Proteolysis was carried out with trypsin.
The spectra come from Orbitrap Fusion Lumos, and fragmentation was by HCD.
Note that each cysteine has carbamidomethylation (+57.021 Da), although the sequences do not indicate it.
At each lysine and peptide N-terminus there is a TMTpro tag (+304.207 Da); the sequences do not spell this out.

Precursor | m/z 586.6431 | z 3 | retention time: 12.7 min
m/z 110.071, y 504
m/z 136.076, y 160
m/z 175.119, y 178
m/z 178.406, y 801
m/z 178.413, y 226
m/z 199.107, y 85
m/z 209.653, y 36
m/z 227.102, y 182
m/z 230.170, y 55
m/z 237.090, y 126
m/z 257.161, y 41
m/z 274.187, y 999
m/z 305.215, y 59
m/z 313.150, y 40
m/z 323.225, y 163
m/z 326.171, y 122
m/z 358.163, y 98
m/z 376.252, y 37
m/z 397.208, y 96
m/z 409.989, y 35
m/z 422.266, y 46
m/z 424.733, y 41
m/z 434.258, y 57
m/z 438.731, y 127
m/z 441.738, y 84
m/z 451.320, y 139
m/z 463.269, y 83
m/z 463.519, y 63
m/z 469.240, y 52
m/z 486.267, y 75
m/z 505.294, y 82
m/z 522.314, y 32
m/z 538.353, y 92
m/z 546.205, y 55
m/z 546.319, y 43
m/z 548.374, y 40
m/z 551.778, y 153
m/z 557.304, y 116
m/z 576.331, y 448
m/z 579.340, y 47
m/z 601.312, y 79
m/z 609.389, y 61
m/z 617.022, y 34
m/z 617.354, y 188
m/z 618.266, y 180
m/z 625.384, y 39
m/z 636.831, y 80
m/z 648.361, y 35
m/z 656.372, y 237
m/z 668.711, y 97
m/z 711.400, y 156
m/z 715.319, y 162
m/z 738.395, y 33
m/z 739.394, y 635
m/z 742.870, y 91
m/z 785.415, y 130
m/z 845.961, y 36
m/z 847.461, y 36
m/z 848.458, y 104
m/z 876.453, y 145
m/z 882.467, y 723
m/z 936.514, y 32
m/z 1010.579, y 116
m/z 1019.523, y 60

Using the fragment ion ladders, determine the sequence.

The neutral mass is 1756.907 Da for the 3+ precursor at m/z 586.6431.

y ions read from the C-terminal end; the starting point is water plus a proton (19.018):
y1 175.119: +156.101 = R
y2 274.187: +99.068 = V
y4 486.267: +212.080 = possibly D + P (order not shown)
y5 557.304: +71.037 = A
y6 656.372: +99.068 = V
y7 785.415: +129.043 = E
y8 882.467: +97.052 = P
y9 1019.523: +137.056 = H
From the final y ion to the whole peptide (MH+): 738.39 = a gap that this step does not resolve

Reading from the N-terminal end, the b series starts at a proton (1.007):
b1 434.258: +433.251 = E with the terminal +304.21
b2 505.294: +71.036 = A
b3 576.331: +71.037 = A
b4 739.394: +163.063 = Y
b5 876.453: +137.059 = H

These steps get as far as EAAYHPEVA(212.080 Da)VR, leaving the gaps open.

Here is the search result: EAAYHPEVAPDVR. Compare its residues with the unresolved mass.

212.080 Da is PD, whose residues add up to 212.080.
Total: 1756.907 Da calculated, 1756.907 Da from the precursor.

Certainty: 0.99
Annotated peaks:
immonium H: 110.071
immonium Y: 136.076
y1: 175.119
int. PE-CO: 199.107
int. PE: 227.102
y2-NH3: 257.161
y2: 274.187
whole tag: 305.215
int. PEV: 326.171
int. PEVA: 397.208
b1: 434.258
b5^2+: 438.731
y8^2+: 441.738
y4-NH3: 469.240
y4: 486.267
b2: 505.294
b7^2+: 551.778
y5: 557.304
b3: 576.331
b8^2+: 601.312
b9^2+: 636.831
y6: 656.372
a4: 711.400
b4: 739.394
b11^2+: 742.870
y7: 785.415
a5: 848.458
b5: 876.453
y8: 882.467
y9: 1019.523